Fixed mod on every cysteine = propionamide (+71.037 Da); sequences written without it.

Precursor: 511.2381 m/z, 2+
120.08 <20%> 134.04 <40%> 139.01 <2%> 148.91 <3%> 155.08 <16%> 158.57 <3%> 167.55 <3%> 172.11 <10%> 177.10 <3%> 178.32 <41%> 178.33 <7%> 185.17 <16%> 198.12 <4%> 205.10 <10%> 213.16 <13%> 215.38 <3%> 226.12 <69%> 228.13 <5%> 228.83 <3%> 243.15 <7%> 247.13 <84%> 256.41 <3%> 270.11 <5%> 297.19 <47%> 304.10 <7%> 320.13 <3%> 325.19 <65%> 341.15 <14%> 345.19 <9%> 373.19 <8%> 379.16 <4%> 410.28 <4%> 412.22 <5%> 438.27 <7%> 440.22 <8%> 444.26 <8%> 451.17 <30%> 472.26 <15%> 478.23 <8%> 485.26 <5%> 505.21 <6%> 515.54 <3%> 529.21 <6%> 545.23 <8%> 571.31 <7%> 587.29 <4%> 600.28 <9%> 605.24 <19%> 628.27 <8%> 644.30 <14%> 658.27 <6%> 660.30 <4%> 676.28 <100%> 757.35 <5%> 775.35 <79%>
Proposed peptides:
- FGMDPGAVLD | 99%
Mods: none
Calculated mass: 1020.4586 Da
Error: +2.9 ppm
Matched intensity: 69%
Measured neutral mass: 1020.462 Da
Termini: one end was not made by the enzyme
Order taken from the database: F1-G2, M3-D4, P5-G6
Peak labels: 120.08 imm. F, 134.04 y1, 155.08 internal-PG, 177.10 a2, 185.17 internal-VL-CO, 205.10 b2, 213.16 internal-VL, 226.12 internal-PGA, 228.13 internal-GAV, 247.13 y2, 270.11 internal-DPG, 304.10 internal-GMD, 325.19 internal-PGAV, 341.15 internal-DPGA, 438.27 internal-PGAVL, 451.17 b4, 571.31 y6, 605.24 b6, 658.27 b7-H2O, 676.28 b7, 775.35 b8

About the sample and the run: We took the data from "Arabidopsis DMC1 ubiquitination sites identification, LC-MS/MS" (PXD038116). The study asks how the meiotic recombinase DMC1 of Arabidopsis is ubiquitinated and degraded. Recombinant DMC1 expressed in and purified from E. coli was ubiquitinated in vitro and analysed by LC-MS/MS to map ubiquitinated lysines. Sample conditions: organism: Arabidopsis thaliana; material: recombinant DMC1 protein purified from Escherichia coli; treatment: in vitro ubiquitination assay. The protein sample was treated with trypsin for digestion. Spectra were acquired on Orbitrap Fusion Lumos.